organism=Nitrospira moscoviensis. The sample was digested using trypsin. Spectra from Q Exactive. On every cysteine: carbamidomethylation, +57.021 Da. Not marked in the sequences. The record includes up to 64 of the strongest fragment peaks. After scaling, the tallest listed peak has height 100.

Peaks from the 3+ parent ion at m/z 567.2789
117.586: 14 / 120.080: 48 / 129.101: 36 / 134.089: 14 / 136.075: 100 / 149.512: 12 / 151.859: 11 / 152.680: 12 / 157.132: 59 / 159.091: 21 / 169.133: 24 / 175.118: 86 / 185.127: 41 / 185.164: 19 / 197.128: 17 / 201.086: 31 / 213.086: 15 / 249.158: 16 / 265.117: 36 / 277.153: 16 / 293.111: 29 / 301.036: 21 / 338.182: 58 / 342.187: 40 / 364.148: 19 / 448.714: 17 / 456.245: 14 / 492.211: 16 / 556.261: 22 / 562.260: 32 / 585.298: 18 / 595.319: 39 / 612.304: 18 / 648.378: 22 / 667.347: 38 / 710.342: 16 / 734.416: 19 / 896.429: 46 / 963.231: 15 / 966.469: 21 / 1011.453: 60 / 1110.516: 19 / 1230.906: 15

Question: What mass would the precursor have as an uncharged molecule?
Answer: Multiplying (m/z − 1.00728) by 3 gives a neutral mass of 1698.815 Da.

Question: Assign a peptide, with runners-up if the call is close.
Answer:
1. IAEYLVDWDKEYR [0.99]

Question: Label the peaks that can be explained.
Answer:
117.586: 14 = ? / 120.080: 48 = ? / 129.101: 36 = ? / 134.089: 14 = ? / 136.075: 100 = imm Y / 149.512: 12 = ? / 151.859: 11 = ? / 152.680: 12 = ? / 157.132: 59 = a2+ / 159.091: 21 = imm W / 169.133: 24 = ? / 175.118: 86 = y1+ / 185.127: 41 = b2+ / 185.164: 19 = ? / 197.128: 17 = ? / 201.086: 31 = internal-AE / 213.086: 15 = ? / 249.158: 16 = internal-YL-CO / 265.117: 36 = internal-EY-CO / 277.153: 16 = internal-YL / 293.111: 29 = internal-EY / 301.036: 21 = ? / 338.182: 58 = y2+ / 342.187: 40 = ? / 364.148: 19 = internal-AEY / 448.714: 17 = y6++ / 456.245: 14 = ? / 492.211: 16 = ? / 556.261: 22 = ? / 562.260: 32 = ? / 585.298: 18 = ? / 595.319: 39 = y4+ / 612.304: 18 = y9++ / 648.378: 22 = ? / 667.347: 38 = ? / 710.342: 16 = y5+ / 734.416: 19 = ? / 896.429: 46 = y6+ / 963.231: 15 = ? / 966.469: 21 = ? / 1011.453: 60 = y7+ / 1110.516: 19 = y8+ / 1230.906: 15 = ?

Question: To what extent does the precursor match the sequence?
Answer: Taking 567.2824 as the calculated m/z, the error equals -6.1 ppm.